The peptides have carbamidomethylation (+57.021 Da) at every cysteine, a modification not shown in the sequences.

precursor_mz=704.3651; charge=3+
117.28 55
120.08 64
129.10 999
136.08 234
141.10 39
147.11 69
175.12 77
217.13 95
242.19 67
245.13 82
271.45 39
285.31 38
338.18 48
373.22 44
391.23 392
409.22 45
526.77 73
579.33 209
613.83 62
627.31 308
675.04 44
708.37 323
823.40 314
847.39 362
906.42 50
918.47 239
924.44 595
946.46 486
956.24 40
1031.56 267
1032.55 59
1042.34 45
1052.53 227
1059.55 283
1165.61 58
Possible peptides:
1. (+26.02)-RLSEDYGVLKTDEGIAYR (80%)
Measured neutral mass: 2110.073 Da
Peak identities:
Y immonium	136.08
y1	175.12
int LK	242.19
y2	338.18
y3	409.22
y9(2+)	526.77
y5	579.33
b5	627.31
y6	708.37
y7	823.40
b7	847.39
a8	918.47
y8	924.44
b8	946.46
y9	1052.53
b9	1059.55
y10	1165.61

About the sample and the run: organism=Homo sapiens. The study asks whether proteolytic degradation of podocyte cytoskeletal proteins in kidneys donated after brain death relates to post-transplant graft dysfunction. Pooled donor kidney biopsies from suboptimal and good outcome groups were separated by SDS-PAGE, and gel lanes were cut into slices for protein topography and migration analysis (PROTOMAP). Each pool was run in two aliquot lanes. Conditions of this sample: run type: fraction series; material: kidney cortex biopsy, pooled; fraction: gel slice 20. Proteins were subjected to digestion with trypsin. Instrument | Q Exactive HF.